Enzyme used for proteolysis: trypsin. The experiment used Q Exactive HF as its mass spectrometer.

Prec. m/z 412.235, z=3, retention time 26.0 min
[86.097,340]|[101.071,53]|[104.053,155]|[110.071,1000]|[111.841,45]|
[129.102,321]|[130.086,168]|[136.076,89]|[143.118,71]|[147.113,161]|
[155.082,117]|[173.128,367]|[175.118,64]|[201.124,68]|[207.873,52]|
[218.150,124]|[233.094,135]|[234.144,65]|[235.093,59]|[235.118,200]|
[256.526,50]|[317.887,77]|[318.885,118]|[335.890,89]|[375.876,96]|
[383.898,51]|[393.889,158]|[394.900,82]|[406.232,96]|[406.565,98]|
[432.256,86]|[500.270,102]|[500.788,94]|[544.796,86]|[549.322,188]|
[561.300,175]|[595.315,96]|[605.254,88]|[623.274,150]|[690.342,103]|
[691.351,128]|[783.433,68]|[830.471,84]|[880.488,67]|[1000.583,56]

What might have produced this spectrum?
HPGIVERVEAK [very strong]

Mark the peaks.
y1 +K 147.113
y2 +A 218.150
y7 830.471
y9 +GI 1000.583
y9(2+) 500.788
y10(2+) +P 549.322
b2 +HP 235.118
b10(2+) 544.796
y1-18 129.102
y1-17 130.086
y2-17 201.124
b9-18(2+) 500.270
p-18(3+) 406.232
p-17(3+) 406.565
internal PG 155.082
imm. L/I 86.097
imm. H 110.071

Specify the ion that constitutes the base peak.
m/z 110.071 corresponds to imm. H, i.e. the immonium ion of histidine.